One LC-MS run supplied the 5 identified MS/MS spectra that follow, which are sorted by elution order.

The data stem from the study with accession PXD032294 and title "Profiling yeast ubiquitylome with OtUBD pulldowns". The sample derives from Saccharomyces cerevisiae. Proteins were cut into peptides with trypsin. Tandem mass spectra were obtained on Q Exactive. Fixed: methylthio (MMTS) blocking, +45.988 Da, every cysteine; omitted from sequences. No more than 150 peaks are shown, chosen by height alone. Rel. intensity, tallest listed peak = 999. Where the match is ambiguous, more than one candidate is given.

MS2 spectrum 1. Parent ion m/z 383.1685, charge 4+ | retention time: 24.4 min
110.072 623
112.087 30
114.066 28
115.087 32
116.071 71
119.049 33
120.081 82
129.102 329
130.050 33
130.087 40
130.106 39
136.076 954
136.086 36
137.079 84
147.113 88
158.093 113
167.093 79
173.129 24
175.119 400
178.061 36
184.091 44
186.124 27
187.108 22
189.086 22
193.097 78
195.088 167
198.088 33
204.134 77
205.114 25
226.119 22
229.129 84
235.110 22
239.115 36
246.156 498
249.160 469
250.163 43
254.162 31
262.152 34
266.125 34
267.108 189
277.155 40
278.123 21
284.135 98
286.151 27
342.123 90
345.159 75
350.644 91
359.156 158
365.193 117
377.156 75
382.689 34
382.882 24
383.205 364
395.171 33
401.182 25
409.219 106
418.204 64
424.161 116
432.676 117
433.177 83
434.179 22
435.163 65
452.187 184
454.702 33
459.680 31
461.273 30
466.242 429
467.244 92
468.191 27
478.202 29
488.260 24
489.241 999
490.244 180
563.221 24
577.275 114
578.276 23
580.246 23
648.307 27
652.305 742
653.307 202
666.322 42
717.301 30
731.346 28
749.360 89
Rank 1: HEQGAGHM(+15.99)AEGYAR
Confidence: firm
Alternatives: none close
Share of listed intensity explained: 53% | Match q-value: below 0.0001 | From protein: Acetolactate synthase catalytic subunit, mitochondrial (ILV2, P07342)
Peak identities:
imm. H 110.07
imm. R-NH3 112.09
imm. Y 136.08
imm. Y+i 137.08
y1-NH3 158.09
GH-CO internal 167.09
y1 175.12
b3-H2O²⁺ 189.09
GH internal 195.09
b3²⁺ 198.09
y3²⁺ 205.11
y2-NH3 229.13
YA internal 235.11
a2 239.12
y2 246.16
AGH internal 266.13
b2 267.11
GHM(+15.99) internal 342.12
b7-NH3²⁺ 350.64
b7²⁺ 359.16
b3-H2O 377.16
b3 395.17
y3 409.22
b8-NH3²⁺ 424.16
b8²⁺ 432.68
b8²⁺+i 433.18
b4-NH3 435.16
b4 452.19
b9-NH3²⁺ 459.68
y4 466.24
y4+i 467.24
b9²⁺ 468.19
b6-NH3 563.22
y5-H2O 577.28
y5-H2O+i 578.28
b6 580.25
y6-H2O 648.31
y6 666.32
b7 717.30
y7-CH4SO 749.36

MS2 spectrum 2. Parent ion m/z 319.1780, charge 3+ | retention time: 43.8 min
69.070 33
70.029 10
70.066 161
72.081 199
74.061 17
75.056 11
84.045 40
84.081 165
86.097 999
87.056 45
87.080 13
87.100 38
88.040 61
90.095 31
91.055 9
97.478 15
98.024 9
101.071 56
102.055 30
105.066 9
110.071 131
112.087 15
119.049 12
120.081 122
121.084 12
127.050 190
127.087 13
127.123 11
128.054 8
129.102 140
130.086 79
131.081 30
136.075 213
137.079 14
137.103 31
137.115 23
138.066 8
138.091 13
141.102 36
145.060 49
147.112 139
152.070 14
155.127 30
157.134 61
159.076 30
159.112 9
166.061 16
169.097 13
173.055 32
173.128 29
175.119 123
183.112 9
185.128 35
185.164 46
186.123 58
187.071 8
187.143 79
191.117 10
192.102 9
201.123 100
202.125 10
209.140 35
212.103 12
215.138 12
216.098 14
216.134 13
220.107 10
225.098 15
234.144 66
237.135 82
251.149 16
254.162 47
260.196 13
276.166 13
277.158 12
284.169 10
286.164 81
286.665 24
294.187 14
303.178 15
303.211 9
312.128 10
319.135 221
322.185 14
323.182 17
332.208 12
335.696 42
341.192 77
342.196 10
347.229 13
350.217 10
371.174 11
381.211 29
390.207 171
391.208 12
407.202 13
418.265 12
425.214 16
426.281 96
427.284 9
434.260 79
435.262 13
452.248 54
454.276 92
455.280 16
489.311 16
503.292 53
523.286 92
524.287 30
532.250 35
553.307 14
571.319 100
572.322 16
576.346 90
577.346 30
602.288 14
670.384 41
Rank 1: GDIVHSSLK
Confidence: firm
Alternatives: none close
Share of listed intensity explained: 42% | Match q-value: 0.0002 | From protein: Midasin (MDN1, Q12019)
Peak identities:
imm. V 72.08
y1²⁺ 74.06
imm. K-NH3 84.08
imm. L/I 86.10
imm. L/I+i 87.10
imm. D 88.04
imm. H 110.07
y1-H2O 129.10
y1-NH3 130.09
a2 145.06
y1 147.11
b2 173.06
y2 260.20
y5-H2O²⁺ 277.16
y5²⁺ 286.16
y5²⁺+i 286.67
HSS internal 312.13
y6²⁺ 335.70
y3 347.23
IVH internal 350.22
HSSL internal 425.21
y4 434.26
y4+i 435.26
y5-H2O 553.31
y5 571.32
y5+i 572.32
y6 670.38
Apparently also in the isolation window: RPSLLSQR (3+, m/z 319.53): y1 175.12, b2 254.16, y2 303.18, b3 341.19, y3 390.21, b4 454.28, y4 503.29

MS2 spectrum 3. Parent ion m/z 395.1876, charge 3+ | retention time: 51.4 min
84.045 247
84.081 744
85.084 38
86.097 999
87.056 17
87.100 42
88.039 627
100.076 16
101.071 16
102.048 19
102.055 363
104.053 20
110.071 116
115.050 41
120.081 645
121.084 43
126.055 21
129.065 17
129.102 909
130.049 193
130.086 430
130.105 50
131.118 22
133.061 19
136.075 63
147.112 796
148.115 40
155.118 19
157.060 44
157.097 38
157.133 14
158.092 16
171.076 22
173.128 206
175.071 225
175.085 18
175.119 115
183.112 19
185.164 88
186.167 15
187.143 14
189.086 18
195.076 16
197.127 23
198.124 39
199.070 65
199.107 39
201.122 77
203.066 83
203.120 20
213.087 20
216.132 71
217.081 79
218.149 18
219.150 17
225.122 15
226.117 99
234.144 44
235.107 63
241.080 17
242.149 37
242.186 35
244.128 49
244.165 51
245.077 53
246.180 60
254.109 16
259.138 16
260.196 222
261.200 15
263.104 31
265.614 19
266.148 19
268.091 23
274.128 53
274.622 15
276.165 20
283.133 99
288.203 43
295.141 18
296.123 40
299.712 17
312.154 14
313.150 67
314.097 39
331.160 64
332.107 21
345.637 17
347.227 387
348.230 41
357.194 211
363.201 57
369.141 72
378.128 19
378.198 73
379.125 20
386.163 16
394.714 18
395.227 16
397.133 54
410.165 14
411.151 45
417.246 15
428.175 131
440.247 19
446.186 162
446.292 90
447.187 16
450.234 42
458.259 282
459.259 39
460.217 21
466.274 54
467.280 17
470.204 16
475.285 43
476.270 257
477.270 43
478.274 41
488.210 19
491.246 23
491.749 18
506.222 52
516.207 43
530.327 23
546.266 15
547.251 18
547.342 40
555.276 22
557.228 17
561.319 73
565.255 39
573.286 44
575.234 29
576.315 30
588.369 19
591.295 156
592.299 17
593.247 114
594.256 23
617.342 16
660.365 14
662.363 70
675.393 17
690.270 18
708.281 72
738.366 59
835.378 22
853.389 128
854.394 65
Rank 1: DSKDFDESLK
Confidence: firm
Alternatives: none close
Share of listed intensity explained: 73% | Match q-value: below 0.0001 | From protein: 26S proteasome regulatory subunit RPN9 (RPN9, Q04062)
Peak identities:
imm. E-H2O 84.05
imm. K-NH3 84.08
imm. K-NH3+i 85.08
imm. L/I 86.10
imm. L/I+i 87.10
a1 88.04
imm. E 102.06
imm. F 120.08
imm. F+i 121.08
y1-H2O 129.10
y1-NH3 130.09
y1-H2O+i 130.11
y1 147.11
y1+i 148.12
SL-CO internal 173.13
a2 175.07
SL-H2O internal 183.11
ES-CO internal 189.09
SK-H2O internal 198.12
ES-H2O internal 199.07
SL internal 201.12
b2 203.07
SK internal 216.13
ES internal 217.08
DF-CO internal 235.11
y2-H2O 242.19
KD internal 244.13
DE internal 245.08
y2 260.20
y2+i 261.20
DF internal 263.10
b3-H2O 313.15
DES-H2O internal 314.10
b3 331.16
DES internal 332.11
b6-H2O²⁺ 345.64
y3 347.23
y3+i 348.23
DFD internal 378.13
b4-H2O 428.18
b4 446.19
b4+i 447.19
y4-H2O 458.26
y4-H2O+i 459.26
y4 476.27
y4+i 477.27
y8²⁺ 491.25
y8²⁺+i 491.75
KDFD internal 506.22
y5-H2O 573.29
y5 591.30
y5+i 592.30
b6-H2O 690.27
b6 708.28
y6 738.37
y7-H2O 835.38
y7 853.39
y7+i 854.39

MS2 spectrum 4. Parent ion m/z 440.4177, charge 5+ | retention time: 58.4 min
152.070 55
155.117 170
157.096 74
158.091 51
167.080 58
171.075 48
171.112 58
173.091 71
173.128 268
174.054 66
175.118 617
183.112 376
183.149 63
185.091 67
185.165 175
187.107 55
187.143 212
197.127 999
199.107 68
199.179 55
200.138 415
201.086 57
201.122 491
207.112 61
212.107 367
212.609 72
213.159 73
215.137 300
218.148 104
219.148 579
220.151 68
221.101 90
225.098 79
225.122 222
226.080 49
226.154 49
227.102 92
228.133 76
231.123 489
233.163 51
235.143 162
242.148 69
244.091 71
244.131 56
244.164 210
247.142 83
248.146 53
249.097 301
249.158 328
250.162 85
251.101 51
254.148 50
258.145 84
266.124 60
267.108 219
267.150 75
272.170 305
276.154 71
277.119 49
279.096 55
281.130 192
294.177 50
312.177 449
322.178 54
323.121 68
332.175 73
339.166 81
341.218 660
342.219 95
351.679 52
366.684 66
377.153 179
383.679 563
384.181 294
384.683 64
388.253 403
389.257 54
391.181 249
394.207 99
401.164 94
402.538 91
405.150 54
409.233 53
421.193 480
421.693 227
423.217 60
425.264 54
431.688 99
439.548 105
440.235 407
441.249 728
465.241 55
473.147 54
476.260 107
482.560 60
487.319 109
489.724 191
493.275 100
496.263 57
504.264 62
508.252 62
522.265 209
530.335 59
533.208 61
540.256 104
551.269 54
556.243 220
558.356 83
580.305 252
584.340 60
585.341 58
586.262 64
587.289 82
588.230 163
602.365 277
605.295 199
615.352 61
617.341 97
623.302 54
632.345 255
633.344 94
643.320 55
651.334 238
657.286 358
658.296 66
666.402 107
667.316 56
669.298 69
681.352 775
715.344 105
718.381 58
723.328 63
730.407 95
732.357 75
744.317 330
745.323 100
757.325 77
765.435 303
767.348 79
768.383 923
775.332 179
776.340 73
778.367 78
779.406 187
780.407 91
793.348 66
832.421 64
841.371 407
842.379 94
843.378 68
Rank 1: NLEHQLEEVKHPSTDEHR
Confidence: firm
Alternatives: none close
Share of listed intensity explained: 21% | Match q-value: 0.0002 | From protein: Bud site selection protein 3 (BUD3, P25558)
Peak identities:
y1-NH3 158.09
y1 175.12
a2 200.14
y3-H2O²⁺ 212.11
y3-H2O²⁺+i 212.61
b2 228.13
y7³⁺ 281.13
y2 312.18
b3-H2O 339.17
PSTD internal 401.16
y10³⁺ 402.54
y7²⁺ 421.19
y7²⁺+i 421.69
y3-H2O 423.22
y8²⁺ 489.72
LEHQ internal 508.25
y4 556.24
y5 657.29
y12-H2O²⁺ 723.33
y12²⁺ 732.36
y6 744.32
y6+i 745.32
y7 841.37
y7+i 842.38
y7+2i 843.38

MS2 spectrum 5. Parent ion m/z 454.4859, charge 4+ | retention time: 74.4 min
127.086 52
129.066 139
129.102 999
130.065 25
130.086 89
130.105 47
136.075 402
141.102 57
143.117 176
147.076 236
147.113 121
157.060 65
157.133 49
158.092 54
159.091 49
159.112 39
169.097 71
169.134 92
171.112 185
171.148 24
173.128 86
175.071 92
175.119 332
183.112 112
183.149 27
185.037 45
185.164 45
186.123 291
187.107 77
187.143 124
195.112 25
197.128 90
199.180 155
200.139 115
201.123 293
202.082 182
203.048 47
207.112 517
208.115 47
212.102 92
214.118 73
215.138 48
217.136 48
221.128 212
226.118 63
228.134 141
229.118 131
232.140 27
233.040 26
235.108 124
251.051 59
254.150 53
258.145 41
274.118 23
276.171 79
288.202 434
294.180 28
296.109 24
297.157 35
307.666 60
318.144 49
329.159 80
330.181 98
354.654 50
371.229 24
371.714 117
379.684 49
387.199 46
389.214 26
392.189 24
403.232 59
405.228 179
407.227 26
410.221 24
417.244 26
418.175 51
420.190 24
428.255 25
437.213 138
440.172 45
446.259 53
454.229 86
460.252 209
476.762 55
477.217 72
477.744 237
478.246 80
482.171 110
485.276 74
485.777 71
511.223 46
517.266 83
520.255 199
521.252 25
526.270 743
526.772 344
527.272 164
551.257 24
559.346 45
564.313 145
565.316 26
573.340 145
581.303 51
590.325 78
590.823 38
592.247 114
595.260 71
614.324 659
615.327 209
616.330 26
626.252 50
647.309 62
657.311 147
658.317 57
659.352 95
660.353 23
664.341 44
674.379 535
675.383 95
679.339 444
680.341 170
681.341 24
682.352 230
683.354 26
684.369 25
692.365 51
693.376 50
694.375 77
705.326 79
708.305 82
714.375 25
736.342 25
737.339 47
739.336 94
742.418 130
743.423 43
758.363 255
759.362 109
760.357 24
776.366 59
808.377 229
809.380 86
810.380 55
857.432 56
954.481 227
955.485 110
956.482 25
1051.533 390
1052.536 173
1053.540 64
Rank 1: SSNVTFKPPVTHDMVR
Confidence: firm
Alternatives: none close
Share of listed intensity explained: 27% | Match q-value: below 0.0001 | From protein: Phosphatidylethanolamine N-methyltransferase (CHO2, P05374)
Peak identities:
a2 147.08
b2-H2O 157.06
y1-NH3 158.09
b2 175.07
y1 175.12
PPV internal 294.18
y5²⁺ 329.16
y6²⁺ 379.68
y3 405.23
y8²⁺ 477.74
y8²⁺+i 478.25
y9-H2O²⁺ 517.27
y4 520.26
y9²⁺ 526.27
y9²⁺+i 526.77
y9²⁺+2i 527.27
PPVTHD internal 647.31
y5 657.31
y5+i 658.32
y12²⁺ 714.38
y6 758.36
y6+i 759.36
y7 857.43
y8 954.48
y8+i 955.49
y8+2i 956.48
y9 1051.53
y9+i 1052.54
y9+2i 1053.54